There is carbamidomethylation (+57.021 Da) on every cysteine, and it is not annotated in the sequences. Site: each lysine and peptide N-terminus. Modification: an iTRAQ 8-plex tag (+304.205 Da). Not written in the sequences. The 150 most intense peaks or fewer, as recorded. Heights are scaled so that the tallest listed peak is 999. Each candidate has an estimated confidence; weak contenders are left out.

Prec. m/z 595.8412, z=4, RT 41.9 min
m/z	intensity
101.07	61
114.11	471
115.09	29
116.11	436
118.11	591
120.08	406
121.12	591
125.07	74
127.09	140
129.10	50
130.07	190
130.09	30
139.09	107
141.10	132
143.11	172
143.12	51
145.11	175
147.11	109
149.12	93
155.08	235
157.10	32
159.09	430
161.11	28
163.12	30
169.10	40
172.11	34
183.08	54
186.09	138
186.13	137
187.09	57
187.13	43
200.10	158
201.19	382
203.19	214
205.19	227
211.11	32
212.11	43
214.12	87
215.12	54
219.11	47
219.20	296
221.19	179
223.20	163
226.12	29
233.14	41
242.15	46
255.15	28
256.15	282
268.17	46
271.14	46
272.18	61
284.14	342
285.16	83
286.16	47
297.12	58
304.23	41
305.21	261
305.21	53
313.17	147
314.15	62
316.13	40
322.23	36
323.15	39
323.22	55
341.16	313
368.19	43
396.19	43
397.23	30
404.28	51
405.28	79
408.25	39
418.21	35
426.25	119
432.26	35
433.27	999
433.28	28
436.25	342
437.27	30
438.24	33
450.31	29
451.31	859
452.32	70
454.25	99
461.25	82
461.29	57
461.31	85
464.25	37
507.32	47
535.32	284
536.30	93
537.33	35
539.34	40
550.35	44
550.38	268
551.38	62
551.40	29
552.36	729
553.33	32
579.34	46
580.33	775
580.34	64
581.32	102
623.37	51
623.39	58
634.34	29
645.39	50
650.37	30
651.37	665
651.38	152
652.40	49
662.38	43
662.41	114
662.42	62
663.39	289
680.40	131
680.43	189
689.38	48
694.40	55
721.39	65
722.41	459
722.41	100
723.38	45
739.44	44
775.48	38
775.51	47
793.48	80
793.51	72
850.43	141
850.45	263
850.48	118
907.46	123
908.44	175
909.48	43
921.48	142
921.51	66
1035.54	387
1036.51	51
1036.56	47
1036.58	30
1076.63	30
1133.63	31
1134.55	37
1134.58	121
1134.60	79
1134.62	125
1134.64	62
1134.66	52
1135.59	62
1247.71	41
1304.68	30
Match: QFAAQANVIGPWIQTK [near certain]
Formula: C96[13C]14H174N28[15N]2O28; Theoretical neutral mass: 2379.3524 Da; Cleavages seen: 14 of 15; Protein match: Actinin alpha 1 (ACTN1, A0ABI8ADT8); Residues: 643-658; Species: Felis catus; Observed mass: 2379.336 Da
Fragment ions: 451.31 y1, 552.36 y2, 680.43 y3, 793.51 y4, 1076.63 y6, 433.27 b1, 580.34 b2, 651.38 b3, 722.41 b4, 850.48 b5, 921.51 b6, 1035.54 b7, 1134.62 b8, 1247.71 b9, 662.41 y3-H2O, 663.39 y3-NH3, 775.51 y4-H2O, 405.28 a1, 623.39 a3, 268.17 int(IGP), 314.15 int(QAN), 341.16 int(GPW), 397.23 int(PWI), 418.21 int(FAAQ), 454.25 int(IGPW), 159.09 imm. W, 305.21 tag ion, 114.11 reporter, 116.11 reporter, 118.11 reporter

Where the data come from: The origin of the sample is Felis catus. Recorded for this sample: time: 7 days post-infection. Digestion of the proteins employed trypsin. The instrument used was TripleTOF 5600.